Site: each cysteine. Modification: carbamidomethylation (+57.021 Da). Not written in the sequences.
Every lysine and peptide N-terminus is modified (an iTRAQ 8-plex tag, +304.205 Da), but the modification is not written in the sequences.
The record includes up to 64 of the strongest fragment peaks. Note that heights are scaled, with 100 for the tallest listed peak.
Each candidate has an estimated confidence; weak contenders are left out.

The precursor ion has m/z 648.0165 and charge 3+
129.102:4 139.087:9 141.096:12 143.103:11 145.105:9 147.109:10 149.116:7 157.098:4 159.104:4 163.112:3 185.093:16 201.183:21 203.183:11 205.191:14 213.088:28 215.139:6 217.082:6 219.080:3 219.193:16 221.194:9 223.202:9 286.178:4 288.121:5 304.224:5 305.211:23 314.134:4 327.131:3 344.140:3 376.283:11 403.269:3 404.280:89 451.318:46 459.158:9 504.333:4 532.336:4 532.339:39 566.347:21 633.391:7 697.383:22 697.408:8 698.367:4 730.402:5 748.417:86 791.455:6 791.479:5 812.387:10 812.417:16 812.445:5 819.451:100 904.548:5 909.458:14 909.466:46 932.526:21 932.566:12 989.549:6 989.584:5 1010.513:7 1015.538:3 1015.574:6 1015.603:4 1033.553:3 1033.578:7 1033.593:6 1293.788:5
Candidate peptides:
1) VQTDALTPDMDK - high
Modifications: only the fixed ones | Chemical formula: C69[13C]14H140N20[15N]2O28S | Monoisotopic mass: 1941.0339 Da | Precursor neutral mass: 1941.028 Da
Ions assigned: int. PD-CO = 185.09; int. PD = 213.09; int. LT = 215.14; int. TD = 217.08; int. ALT = 286.18; int. TDA = 288.12; tag ion = 305.21; int. TPD = 314.13; a1 = 376.28; b1 = 404.28; y1 = 451.32; int. PDMD = 459.16; b2 = 532.34; y2 = 566.35; b3 = 633.39; y3 = 697.38; b4-H2O = 730.40; b4 = 748.42; a5 = 791.46; y4 = 812.42; b5 = 819.45; y5 = 909.47; b6 = 932.53; y6 = 1010.51; b7-H2O = 1015.57; b7 = 1033.58

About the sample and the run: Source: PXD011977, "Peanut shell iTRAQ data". Material from Arachis hypogaea was analysed. Conditions of this sample: run type: fraction series; material: shell; extract: high-pH reversed-phase peptide fraction; itraq channels: mixed treatment conditions. The peptides result from digestion with trypsin. Analysis was carried out on TripleTOF 5600.